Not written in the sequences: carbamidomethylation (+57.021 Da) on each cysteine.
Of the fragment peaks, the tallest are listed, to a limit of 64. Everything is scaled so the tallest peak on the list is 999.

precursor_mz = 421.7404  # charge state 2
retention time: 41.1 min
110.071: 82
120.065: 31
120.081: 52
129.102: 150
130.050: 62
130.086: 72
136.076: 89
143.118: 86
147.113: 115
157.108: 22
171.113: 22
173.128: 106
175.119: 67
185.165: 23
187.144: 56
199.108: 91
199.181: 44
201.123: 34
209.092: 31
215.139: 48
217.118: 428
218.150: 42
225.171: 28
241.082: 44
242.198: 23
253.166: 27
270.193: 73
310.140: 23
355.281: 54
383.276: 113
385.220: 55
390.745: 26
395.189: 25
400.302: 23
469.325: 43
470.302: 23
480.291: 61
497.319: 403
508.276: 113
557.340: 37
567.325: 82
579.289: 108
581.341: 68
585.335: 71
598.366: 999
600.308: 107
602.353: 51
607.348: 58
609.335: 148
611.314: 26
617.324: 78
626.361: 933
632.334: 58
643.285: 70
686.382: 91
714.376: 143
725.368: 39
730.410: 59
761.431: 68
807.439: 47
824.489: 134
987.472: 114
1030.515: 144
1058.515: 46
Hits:
  RIINEPT: 99%
Formula: C36H63N11O12
Error: +0.6 ppm
Cleavage: one end was not made by the enzyme
Residues whose order the peaks leave open: R1-I2
Ions assigned:
mz,ion
598.366,a5
626.361,b5
217.118,y2
497.319,b4
609.335,b5-NH3
383.276,b3
199.108,y2-H2O
270.193,b2
480.291,b4-NH3
355.281,a3
469.325,a4
120.065,y1
253.166,b2-NH3
242.198,a2

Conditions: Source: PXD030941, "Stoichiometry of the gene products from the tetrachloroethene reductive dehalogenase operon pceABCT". Enzyme: trypsin. Measured on Orbitrap Exploris 480.